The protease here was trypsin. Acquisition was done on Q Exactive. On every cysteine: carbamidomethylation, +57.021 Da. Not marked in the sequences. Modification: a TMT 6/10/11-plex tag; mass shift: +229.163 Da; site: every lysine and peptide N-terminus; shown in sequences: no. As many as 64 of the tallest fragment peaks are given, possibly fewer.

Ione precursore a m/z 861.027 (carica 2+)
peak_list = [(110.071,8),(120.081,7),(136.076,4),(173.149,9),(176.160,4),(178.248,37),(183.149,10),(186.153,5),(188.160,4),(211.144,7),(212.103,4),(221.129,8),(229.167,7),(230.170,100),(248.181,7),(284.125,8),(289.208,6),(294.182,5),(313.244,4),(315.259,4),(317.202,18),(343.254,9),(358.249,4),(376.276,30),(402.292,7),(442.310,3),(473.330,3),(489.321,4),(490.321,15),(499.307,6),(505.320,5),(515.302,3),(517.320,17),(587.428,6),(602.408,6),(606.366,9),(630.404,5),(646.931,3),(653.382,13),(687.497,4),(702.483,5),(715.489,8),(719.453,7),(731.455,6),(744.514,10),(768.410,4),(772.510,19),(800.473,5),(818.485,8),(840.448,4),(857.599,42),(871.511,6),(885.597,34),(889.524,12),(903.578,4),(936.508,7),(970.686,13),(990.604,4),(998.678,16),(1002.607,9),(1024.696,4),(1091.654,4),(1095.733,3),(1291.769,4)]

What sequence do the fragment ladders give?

Precursor m/z = 861.027, charge = 2+, neutral mass = 1720.039 Da.

y series, read from the C-terminus, beginning at water plus a proton (19.018):
y1 376.276: +357.258 = K(+229.16)
y2 505.320: +129.044 = E
y3 606.366: +101.046 = T
y4 719.453: +113.087 = L/I
y6 903.578: +184.125 = a gap that may be A + L/I (this step gives no order)
y7 990.604: +87.026 = S
y8 1091.654: +101.050 = T
y10 1291.769: +200.115 = a gap that may be L/I + S, or T + V (this step gives no order)
How far from the last y ion to MH+? 429.28 = a gap that may be L/I + S, or T + V, after taking off the terminal +229.16 (this step gives no order)

With a proton (1.007) as the starting point, the b ladder from the N-terminus reads:
b1 317.202: +316.195 = S with the terminal +229.16
b3 517.320: +200.118 = a gap that may be L/I + S, or T + V (this step gives no order)
b4 630.404: +113.084 = L/I
b5 731.455: +101.051 = T
b6 818.485: +87.030 = S
b7 889.524: +71.039 = A
b8 1002.607: +113.083 = L/I

Across the two ladders, b 317.202 to the complement of y 1291.769: 113.08 = L/I
Across the two ladders, b 517.320 to the complement of y 1291.769: 87.04 = S

The peptide in the match is SISITSALLTEK, at 1720.039 Da by calculation. The mass differences alone cannot distinguish L from I.

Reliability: 99%
Peak assignments:
ion	m/z
whole tag	230.170
a_1	289.208
b_1	317.202
y_1	376.276
a_2	402.292
a_3	489.321
b_3-H2O	499.307
y_2	505.320
b_3	517.320
a_4	602.408
y_3	606.366
b_4	630.404
y_4	719.453
b_5	731.455
b_6-H2O	800.473
b_6	818.485
b_7-H2O	871.511
b_7	889.524
y_6	903.578
y_7	990.604
b_8	1002.607
y_8	1091.654
y_10	1291.769